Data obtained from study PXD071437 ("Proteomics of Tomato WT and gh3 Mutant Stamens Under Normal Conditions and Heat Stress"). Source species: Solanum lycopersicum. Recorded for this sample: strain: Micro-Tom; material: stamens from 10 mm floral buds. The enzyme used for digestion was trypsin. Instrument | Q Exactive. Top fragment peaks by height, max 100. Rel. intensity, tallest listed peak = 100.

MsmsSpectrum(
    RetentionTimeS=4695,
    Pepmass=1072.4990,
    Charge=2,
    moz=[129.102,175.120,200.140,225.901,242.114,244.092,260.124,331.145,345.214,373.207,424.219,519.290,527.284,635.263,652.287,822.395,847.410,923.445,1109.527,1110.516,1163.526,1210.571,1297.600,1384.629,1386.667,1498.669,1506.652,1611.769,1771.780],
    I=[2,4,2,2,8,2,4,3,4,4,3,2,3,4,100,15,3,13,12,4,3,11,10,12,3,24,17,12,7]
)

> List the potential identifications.
TTGLC(cam)INSSTWTGIPGYC(cam)R (0.99)

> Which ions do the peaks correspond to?
175.120 y1; 242.114 b3-H2O; 260.124 b3; 331.145 int GLC(cam); 345.214 a4; 373.207 b4; 635.263 y5-NH3; 652.287 y5; 822.395 y7; 847.410 b8; 923.445 y8; 1109.527 y9; 1210.571 y10; 1297.600 y11; 1384.629 y12; 1498.669 y13; 1611.769 y14; 1771.780 y15

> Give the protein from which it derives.
methionine S-methyltransferase (LOC101254039, A0A3Q7EPT7), residues 1039 to 1057.

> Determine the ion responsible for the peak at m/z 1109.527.
m/z 1109.527: y9, the last 9 residues (WTGIPGYCR), charge 1+.